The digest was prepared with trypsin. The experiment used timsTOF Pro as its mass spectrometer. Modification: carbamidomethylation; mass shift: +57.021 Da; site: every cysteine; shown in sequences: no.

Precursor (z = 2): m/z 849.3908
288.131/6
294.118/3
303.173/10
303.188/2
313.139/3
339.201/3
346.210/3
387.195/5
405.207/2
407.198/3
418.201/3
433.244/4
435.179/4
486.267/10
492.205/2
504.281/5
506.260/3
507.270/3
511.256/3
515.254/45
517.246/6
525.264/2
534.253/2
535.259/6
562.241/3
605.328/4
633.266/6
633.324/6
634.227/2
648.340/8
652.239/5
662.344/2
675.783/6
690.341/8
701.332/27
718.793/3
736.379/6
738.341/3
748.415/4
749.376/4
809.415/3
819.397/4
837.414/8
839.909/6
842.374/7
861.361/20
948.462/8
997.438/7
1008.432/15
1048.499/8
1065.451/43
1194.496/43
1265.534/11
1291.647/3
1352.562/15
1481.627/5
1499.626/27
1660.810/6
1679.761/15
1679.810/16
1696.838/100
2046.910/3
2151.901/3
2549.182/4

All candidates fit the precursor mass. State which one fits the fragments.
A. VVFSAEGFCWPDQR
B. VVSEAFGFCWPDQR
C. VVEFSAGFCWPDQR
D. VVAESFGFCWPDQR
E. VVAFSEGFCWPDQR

VVFSAEGFCWPDQR (A).

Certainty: firm, 99%
Peak assignments:
- 303.173: y(2) +QR
- 418.201: y(3) +D
- 515.254: y(4) +P
- 701.332: y(5) +W
- 861.361: y(6) +C
- 1008.432: y(7) +F
- 1065.451: y(8) +G
- 1194.496: y(9) +E
- 1265.534: y(10) +A
- 633.266: y(10) 2+
- 1352.562: y(11) +S
- 1499.626: y(12) +F
- 346.210: b(3) +VVF
- 433.244: b(4) +S
- 504.281: b(5) +A
- 633.324: b(6) +E
- 690.341: b(7) +G
- 837.414: b(8) +F
- 997.438: b(9) +C
- 1481.627: y(12)-H2O
- 486.267: b(5)-H2O
- 819.397: b(8)-H2O
- 605.328: a(6)
- 662.344: a(7)
- 809.415: a(8)